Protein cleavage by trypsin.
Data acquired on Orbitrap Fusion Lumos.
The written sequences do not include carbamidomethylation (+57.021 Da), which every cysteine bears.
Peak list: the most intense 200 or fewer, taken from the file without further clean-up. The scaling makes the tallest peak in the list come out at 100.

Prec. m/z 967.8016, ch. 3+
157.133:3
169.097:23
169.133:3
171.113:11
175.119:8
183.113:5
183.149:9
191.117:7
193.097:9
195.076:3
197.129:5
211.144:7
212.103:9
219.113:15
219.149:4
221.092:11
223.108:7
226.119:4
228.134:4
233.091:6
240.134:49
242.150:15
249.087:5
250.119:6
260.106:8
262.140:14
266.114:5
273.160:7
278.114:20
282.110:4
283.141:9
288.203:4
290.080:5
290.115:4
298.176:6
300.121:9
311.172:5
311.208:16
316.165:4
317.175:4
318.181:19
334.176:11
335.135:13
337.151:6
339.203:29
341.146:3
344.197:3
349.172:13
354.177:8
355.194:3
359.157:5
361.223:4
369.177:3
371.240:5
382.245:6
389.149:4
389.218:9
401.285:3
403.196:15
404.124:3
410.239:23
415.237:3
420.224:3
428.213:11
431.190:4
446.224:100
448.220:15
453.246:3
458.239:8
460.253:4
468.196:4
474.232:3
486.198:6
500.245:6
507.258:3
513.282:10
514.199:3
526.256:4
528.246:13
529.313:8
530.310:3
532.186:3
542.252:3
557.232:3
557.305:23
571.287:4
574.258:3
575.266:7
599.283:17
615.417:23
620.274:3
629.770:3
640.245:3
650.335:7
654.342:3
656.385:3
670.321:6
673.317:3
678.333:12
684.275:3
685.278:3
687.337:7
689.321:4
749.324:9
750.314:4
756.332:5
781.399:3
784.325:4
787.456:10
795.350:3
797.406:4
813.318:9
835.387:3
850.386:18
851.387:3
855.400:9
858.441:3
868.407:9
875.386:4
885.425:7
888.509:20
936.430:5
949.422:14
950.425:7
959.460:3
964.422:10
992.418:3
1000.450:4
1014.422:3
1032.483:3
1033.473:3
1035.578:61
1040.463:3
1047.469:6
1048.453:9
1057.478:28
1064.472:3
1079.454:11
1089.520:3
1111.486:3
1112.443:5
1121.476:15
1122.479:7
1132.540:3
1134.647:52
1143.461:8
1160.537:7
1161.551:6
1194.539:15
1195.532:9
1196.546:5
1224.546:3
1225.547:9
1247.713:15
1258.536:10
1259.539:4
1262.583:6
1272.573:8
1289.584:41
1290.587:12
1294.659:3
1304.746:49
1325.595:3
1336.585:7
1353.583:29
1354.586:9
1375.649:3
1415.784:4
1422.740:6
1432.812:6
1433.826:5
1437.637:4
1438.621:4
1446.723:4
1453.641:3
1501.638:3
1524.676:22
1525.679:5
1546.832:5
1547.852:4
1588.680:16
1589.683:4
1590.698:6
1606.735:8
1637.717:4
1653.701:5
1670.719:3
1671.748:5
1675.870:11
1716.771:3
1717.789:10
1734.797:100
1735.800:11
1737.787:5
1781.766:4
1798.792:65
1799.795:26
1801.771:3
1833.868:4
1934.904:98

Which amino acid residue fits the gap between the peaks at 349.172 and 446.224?
Peak-to-peak difference 97.052; matches proline (P), residue mass 97.053.

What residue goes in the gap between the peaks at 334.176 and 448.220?
The interval measures 114.044 and matches asparagine (N), residue mass 114.043.

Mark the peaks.
ion	m/z
y2	262.140
y3	349.172
y4	446.224
y5	575.266
y7	835.387
y8	949.422
y10	1121.476
y11	1258.536
y11²⁺	629.770
y13	1501.638
y14	1588.680
y16	1798.792
b2	171.113
b3	334.176
b4	448.220
y4-H2O	428.213
y8-CH4SO	885.425
y10-CH4SO	1057.478
y11-CH4SO	1194.539
y13-CH4SO	1437.637
y14-CH4SO	1524.676
y16-CH4SO	1734.797
y16-NH3	1781.766
y17-CH4SO	1833.868
b3-H2O	316.165
b4-NH3	431.190
b5-NH3	528.246
b6-NH3	599.283
b7-NH3	670.321
a4	420.224
internal PAA	240.134
internal AAV	242.150
internal PSD-H2O	282.110
internal NPA	283.141
internal PIS	298.176
internal PSD	300.121
internal VAF	318.181
internal GYN	335.135
internal PAAV	339.203
internal FVP	344.197
internal NPAA	354.177
internal PISG	355.194
internal AVAF	389.218
internal PAAVA	410.239
internal AFVP	415.237
internal SGWH	468.196
internal PAAVAF	557.305
internal PISGWH	678.333
y8 13C	950.425
y10 13C	1122.479
y11-CH4SO 13C	1195.532
y11 13C	1259.539
y14-CH4SO 13C	1525.679
y14 13C	1589.683
y14 13C2	1590.698
y16-CH4SO 13C	1735.800
y16 13C	1799.795

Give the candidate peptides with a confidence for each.
IGYNPAAVAFVPISGWHGDNM(ox)LEPSDK
Estimated confidence: 99%

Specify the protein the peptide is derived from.
Elongation factor 1-alpha (g.26704, A0A1B6GVJ4, Cuerna arida), residues 181 to 207; number of other genes with the same peptide: 1.